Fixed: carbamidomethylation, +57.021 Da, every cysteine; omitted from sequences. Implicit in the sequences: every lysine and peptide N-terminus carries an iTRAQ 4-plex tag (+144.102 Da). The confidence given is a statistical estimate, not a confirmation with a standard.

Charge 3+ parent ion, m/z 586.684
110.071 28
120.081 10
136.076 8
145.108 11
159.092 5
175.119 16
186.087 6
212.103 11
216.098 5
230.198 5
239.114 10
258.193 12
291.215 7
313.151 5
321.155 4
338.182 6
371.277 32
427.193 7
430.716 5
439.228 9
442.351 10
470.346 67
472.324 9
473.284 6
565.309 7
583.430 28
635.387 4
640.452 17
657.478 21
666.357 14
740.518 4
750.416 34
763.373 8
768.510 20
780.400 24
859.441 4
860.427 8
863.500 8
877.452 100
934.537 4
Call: ILVLGQIPNTNIYR [99%]
Calculated monoisotopic mass: 1757.0321 Da | Bond coverage: 12 of 13 | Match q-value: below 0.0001 | Neutral mass: 1757.030 Da | Order not shown by the fragments: N11-I12
Assignments: Y immonium (136.076); cleaved tag (145.108); y1 (175.119); int. GQ (186.087); int. PN (212.103); int. NT (216.098); a1 (230.198); b1 (258.193); int. PNT (313.151); y2-NH3 (321.155); y2 (338.182); b2 (371.277); int. PNTN (427.193); y7-NH3++ (430.716); y7++ (439.228); a3 (442.351); b3 (470.346); y4 (565.309); b4 (583.430); b5 (640.452); y5 (666.357); a6 (740.518); y6-NH3 (763.373); b6 (768.510); y6 (780.400); y7-H2O (859.441); y7-NH3 (860.427); y7 (877.452)

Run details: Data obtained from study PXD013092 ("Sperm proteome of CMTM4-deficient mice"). The sample material stems from Mus musculus. The sample: material: sperm; itraq mix: Cmtm4 knockout and wild type. For digestion, trypsin was used. The instrument in this experiment was Q Exactive.